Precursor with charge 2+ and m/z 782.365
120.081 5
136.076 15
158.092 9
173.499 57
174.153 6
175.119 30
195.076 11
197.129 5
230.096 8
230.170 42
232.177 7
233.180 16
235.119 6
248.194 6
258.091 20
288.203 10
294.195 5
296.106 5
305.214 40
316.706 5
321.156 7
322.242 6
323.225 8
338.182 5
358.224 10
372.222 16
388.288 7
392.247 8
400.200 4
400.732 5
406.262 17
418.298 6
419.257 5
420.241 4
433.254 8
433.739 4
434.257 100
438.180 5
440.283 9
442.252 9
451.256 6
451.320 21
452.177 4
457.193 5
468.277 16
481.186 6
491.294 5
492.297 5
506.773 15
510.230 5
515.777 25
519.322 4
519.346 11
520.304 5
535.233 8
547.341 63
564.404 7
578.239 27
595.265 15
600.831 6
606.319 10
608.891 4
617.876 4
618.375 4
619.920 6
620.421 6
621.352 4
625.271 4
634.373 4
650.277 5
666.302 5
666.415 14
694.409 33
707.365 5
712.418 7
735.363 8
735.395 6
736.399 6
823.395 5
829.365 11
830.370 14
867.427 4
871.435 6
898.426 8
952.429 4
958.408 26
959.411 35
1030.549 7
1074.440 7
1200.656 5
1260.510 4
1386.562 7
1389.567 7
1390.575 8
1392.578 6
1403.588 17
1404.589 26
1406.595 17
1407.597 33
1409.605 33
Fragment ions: 175.12 = y1 +R | 338.18 = y2 +Y | 595.27 = y4 +PC[Carbamidomethyl] | 666.30 = y5 +A | 829.37 = y6 +Y | 958.41 = y7 +E | 491.29 = b1 +[TMTpro]-W | 606.32 = b2 +D | 735.36 = b3 +E | 898.43 = b4 +Y | 158.09 = y1-NH3 | 321.16 = y2-NH3 | 481.19 = y3-NH3 | 578.24 = y4-NH3 | 707.37 = a3 | 136.08 = Imm-Y | 305.21 = cleaved tag
Proposed peptide: [TMTpro]-WDEYAPC[Carbamidomethyl]YR (confidence 99%)
Formula: C65[13C]7H99N15[15N]2O20S
Matched intensity: 19%
Cleavages seen: 7 of 8
Protein match: Centriole, cilia and spindle-associated protein (Ccsap, A0ABK0LGN9)
Residues the ladder does not order: P6-C7

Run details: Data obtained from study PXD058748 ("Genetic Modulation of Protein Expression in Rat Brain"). Sample source (organism): Rattus norvegicus. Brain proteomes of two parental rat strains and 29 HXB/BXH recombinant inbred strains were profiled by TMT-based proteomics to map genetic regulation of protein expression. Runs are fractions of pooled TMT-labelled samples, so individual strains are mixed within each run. Sample details: material: whole brain. Digest: trypsin. Tandem mass spectra were obtained on Orbitrap Fusion by means of HCD fragmentation.